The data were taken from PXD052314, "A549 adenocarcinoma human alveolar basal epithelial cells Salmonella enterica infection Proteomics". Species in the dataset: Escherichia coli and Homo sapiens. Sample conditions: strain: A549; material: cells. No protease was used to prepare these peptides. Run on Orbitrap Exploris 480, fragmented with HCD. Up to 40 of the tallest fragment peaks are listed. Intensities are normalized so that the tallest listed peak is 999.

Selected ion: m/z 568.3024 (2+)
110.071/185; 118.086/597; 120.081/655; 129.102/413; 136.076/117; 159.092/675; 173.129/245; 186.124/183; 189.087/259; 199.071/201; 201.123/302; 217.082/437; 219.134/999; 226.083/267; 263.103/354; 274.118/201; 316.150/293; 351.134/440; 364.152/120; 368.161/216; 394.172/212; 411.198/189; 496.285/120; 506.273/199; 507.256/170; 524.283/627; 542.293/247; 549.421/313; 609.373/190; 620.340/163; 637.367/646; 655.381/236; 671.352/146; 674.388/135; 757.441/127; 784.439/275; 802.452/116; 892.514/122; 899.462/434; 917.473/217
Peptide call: ENGKILFDTV
Estimated confidence: 99%
Modified residues: none; Error: -1.6 ppm; Matched intensity: 65%; Bond coverage: 6 of 9; Neutral mass: 1134.590 Da
Peak identities: 118.086 [y1]; 120.081 [immonium F]; 186.124 [int GK]; 189.087 [int DT-CO]; 199.071 [int DT-H2O]; 201.123 [y2-H2O]; 217.082 [int DT]; 219.134 [y2]; 226.083 [b2-H2O]; 263.103 [int FD]; 316.150 [y3-H2O]; 364.152 [int FDT]; 411.198 [b4-H2O]; 524.283 [b5-H2O]; 542.293 [b5]; 637.367 [b6-H2O]; 655.381 [b6]; 784.439 [b7-H2O]; 802.452 [b7]; 892.514 [y8]; 899.462 [b8-H2O]; 917.473 [b8]